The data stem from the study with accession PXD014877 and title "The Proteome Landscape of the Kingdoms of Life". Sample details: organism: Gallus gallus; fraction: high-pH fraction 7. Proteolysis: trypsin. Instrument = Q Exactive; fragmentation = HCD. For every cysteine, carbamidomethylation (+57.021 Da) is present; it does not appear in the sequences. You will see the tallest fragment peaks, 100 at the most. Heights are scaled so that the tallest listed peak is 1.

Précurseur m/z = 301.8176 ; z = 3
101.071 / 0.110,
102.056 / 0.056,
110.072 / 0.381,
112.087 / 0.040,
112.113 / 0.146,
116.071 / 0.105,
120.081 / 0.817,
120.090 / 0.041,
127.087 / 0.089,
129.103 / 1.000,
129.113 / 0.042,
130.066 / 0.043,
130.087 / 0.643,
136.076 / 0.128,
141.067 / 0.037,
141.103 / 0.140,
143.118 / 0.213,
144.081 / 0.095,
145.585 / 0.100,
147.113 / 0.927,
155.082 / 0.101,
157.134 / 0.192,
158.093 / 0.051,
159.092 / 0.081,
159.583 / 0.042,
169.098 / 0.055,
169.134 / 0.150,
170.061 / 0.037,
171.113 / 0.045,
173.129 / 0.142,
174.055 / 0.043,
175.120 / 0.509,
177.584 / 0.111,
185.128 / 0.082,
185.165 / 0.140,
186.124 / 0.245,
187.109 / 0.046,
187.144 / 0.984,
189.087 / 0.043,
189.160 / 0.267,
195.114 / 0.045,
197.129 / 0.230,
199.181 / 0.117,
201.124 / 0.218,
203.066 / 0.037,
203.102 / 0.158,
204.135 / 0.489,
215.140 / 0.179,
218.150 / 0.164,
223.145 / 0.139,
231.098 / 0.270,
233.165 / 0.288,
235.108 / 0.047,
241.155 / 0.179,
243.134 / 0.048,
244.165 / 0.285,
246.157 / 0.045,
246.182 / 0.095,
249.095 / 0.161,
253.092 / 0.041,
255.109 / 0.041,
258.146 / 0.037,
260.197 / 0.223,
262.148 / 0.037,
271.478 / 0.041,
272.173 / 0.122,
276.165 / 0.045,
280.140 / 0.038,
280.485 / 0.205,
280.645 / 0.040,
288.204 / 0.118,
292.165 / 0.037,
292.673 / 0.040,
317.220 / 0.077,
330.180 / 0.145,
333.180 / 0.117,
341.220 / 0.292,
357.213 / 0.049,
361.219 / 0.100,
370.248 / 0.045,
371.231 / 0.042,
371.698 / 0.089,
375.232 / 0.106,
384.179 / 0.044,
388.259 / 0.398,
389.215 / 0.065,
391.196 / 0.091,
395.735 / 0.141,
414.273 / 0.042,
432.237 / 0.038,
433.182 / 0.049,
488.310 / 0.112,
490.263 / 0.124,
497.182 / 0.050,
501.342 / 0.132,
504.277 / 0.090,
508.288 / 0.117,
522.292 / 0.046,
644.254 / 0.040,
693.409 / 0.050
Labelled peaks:
| m/z | ion |
|---|---|
| 147.113 | y1 |
| 260.197 | y2 |
| 204.135 | y3^2+ |
| 522.292 | y4 |
| 330.180 | y5^2+ |
| 497.182 | b4 |
| 249.095 | b4^2+ |
| 644.254 | b5 |
| 129.103 | y1-H2O |
| 130.087 | y1-NH3 |
| 504.277 | y4-H2O |
| 433.182 | b4-CH4SO |
| 280.485 | precursor-CH4SO^3+ |
| 110.072 | immonium H |
| 120.081 | immonium F |
Top hit: PM(+15.99)HDFLK
Est. probability: 95%
Theoretical neutral mass: 902.4320 Da; Intensity explained: 34%; Bond coverage: 5 of 6; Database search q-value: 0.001; Precursor neutral mass: 902.431 Da